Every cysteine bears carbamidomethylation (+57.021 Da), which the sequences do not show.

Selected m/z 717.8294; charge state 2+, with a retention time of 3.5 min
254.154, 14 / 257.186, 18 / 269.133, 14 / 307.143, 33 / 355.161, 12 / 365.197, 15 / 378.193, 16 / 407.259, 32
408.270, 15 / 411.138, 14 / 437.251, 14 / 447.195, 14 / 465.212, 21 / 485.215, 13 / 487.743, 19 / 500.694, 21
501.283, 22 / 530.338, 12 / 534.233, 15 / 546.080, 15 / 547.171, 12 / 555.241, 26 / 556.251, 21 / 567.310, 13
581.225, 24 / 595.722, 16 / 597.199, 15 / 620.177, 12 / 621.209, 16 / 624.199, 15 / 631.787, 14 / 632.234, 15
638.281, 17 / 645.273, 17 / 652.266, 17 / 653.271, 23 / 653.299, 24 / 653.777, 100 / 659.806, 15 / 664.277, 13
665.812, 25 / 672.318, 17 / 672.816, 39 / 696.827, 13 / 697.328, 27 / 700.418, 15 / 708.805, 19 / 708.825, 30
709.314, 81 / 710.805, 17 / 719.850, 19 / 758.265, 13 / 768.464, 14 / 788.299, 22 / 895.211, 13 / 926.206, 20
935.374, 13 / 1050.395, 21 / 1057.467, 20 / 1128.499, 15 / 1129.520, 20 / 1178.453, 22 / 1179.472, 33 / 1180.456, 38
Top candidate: KKQDFYCSACK (99%)
Modified residues: only the fixed ones
Theoretical neutral mass: 1433.6432 Da
Backbone bonds with an ion: 8 of 10
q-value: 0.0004
Observed mass: 1433.644 Da
Order not fixed by the main ion series: Y6-C7, C10-K11
Assigned peaks:
307.143  y_2
447.195  y_4-H2O
465.212  y_4
556.251  b_9-NH3^2
581.225  y_9-NH3^2
645.273  y_10-NH3^2
653.777  y_10^2
708.825  p-H2O^2
709.314  p-NH3^2
788.299  y_6
935.374  y_7
1050.395  y_8
1057.467  b_8
1128.499  b_9
1178.453  y_9

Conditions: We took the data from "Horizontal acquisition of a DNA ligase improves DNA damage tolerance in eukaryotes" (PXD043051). The sample was obtained from Adineta vaga. Sample details: material: whole animal soluble protein extract. Peptides were generated by digestion with trypsin. Data were collected on timsTOF Pro.